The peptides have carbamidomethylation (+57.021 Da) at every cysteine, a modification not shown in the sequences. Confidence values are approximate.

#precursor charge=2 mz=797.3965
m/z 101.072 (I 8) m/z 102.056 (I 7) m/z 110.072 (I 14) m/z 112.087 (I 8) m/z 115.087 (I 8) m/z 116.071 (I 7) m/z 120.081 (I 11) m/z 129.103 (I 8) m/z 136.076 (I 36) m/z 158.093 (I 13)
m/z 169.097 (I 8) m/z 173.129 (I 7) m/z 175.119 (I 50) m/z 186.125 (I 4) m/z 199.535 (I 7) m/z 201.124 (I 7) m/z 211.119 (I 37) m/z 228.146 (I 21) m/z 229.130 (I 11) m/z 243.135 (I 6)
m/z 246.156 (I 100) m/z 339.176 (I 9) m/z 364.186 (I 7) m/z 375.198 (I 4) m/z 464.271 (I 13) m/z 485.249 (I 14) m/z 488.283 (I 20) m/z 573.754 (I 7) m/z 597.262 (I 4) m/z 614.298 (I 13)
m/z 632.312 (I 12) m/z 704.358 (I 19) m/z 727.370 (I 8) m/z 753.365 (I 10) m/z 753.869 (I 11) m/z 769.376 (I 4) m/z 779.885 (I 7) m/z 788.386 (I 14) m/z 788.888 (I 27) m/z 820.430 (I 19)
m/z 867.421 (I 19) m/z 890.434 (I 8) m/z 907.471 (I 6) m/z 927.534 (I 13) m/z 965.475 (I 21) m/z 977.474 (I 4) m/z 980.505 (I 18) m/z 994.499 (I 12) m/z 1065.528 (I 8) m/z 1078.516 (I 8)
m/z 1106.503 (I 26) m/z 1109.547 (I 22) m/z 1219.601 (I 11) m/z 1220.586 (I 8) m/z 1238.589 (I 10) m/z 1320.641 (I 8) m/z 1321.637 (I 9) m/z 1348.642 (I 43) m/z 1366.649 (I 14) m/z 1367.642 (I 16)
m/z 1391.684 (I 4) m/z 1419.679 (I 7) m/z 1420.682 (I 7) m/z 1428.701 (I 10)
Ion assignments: y1 +R at 175.119, y2 +A at 246.156, y3 +Q(deam) at 375.198, y4 +L at 488.283, y6 +SE at 704.358, y7 +Y at 867.421, y8 +L at 980.505, y9 +E at 1109.547, y10 +E at 1238.589, y11 +Q at 1366.649, b2 +AR at 228.146, b4 +QE at 485.249, b5 +E at 614.298, b6 +L at 727.370, b6^2 at 364.186, b7 +Y at 890.434, b8 +S at 977.474, b9 +E at 1106.503, b10 +L at 1219.601, b11 +Q(deam) at 1348.642, b12 +A at 1419.679, y1-NH3 at 158.093, y2-NH3 at 229.130, y10-H2O at 1220.586, y12-NH3^2 at 753.365, b2-NH3 at 211.119, b3-NH3 at 339.176, b5-NH3 at 597.262, a9 at 1078.516, a11 at 1320.641, a12 at 1391.684, precursor-H2O^2 at 788.386, precursor-NH3^2 at 788.888, EL internal at 243.135, imm(Q) at 101.072, imm(E) at 102.056, imm(R-NH3) at 112.087, imm(Y) at 136.076, y12-NH3^2+i at 753.869, a11+i at 1321.637, y11+i at 1367.642, b12+i at 1420.682
Candidates: {"ARQEELYSELQ(deam)AR": "99%"}
PTMs: deamidation on Q11; Formula: C67H108N20O25; Error: -0.6 ppm; Bonds covered: 11 of 12; Organism: Homo sapiens; Neutral mass: 1592.778 Da; Stretches of unproven order: A1-R2

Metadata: This one is from Homo sapiens. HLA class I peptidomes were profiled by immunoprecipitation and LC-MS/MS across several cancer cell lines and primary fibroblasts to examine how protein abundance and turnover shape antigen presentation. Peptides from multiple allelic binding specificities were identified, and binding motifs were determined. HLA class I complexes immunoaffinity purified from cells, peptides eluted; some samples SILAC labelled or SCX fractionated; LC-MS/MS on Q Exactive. Fragmentation method: HCD.